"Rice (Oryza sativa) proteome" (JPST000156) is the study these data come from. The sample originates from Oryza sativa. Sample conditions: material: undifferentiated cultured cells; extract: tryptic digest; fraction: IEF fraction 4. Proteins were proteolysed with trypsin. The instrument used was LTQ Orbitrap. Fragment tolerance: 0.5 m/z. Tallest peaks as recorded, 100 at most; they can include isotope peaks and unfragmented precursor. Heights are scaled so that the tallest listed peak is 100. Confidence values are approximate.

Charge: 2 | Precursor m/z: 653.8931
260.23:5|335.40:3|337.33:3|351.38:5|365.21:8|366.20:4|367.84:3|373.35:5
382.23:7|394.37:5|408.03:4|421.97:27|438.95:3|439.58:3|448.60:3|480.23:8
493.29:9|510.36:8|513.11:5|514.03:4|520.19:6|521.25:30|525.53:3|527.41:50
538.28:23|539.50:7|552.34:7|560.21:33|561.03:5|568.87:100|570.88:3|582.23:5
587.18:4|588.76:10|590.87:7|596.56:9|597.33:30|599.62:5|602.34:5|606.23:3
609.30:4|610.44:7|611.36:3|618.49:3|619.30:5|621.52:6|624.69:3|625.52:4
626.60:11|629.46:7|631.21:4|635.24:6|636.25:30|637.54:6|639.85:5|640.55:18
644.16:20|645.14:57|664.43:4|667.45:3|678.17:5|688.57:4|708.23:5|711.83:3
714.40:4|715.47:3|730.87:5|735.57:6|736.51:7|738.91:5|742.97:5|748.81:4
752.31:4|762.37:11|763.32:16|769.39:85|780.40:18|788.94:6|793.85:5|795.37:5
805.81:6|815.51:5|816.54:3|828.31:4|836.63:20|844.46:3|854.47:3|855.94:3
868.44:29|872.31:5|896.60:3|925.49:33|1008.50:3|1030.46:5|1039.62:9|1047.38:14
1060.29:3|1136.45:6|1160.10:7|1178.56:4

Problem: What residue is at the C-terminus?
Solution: K (lysine).

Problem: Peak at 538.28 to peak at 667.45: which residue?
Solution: The gap equals 129.17 and corresponds to glutamate (E), which has a residue mass of 129.04.

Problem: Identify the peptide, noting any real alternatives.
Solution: IGPNGVEIPGLIK
Estimated probability: 0.99
Runners-up: none found

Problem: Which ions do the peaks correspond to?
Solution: 260.23 y2, 365.21 b4-NH3, 373.35 y3, 382.23 b4, 521.25 b6-NH3, 527.41 y5, 538.28 b6, 568.87 y11(2+), 597.33 y12(2+), 640.55 y6, 645.14 p-H2O(2+), 667.45 b7, 762.37 b8-H2O, 763.32 b8-NH3, 769.39 y7, 780.40 b8, 868.44 y8, 925.49 y9, 1030.46 b11-NH3, 1039.62 y10, 1047.38 b11